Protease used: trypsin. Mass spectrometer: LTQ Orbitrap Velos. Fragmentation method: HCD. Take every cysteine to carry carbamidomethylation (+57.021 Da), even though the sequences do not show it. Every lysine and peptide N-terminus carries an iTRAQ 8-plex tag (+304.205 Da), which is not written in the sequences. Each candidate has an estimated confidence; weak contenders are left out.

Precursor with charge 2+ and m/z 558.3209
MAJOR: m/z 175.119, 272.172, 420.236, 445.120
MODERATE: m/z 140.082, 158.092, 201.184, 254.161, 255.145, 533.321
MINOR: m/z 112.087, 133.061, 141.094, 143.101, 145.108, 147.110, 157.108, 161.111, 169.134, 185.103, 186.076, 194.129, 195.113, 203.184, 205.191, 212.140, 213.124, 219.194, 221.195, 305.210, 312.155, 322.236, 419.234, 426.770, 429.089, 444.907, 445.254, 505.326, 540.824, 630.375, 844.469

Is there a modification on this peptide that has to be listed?
Negative.

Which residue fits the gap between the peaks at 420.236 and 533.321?
For a gap of 113.085, the match is leucine or isoleucine (L/I), with residue mass 113.084.

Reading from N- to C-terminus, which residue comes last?
Arginine, i.e. R.

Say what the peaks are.
y1 +R	175.119
y2 +P	272.172
b1 +D	420.236
b2 +L	533.321
b3 +P	630.375
b5 +VD	844.469
y1-H2O	157.108
y1-NH3	158.092
y2-H2O	254.161
y2-NH3	255.145
a2	505.326
int PVD	312.155
imm R-NH3	112.087
tag ion	305.210

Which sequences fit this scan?
DLPVDPR, 99%

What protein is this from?
MIA SH3 domain ER export factor 3 (Mia3, A0ABK0LMS4, Rattus norvegicus), residues 1887 to 1893.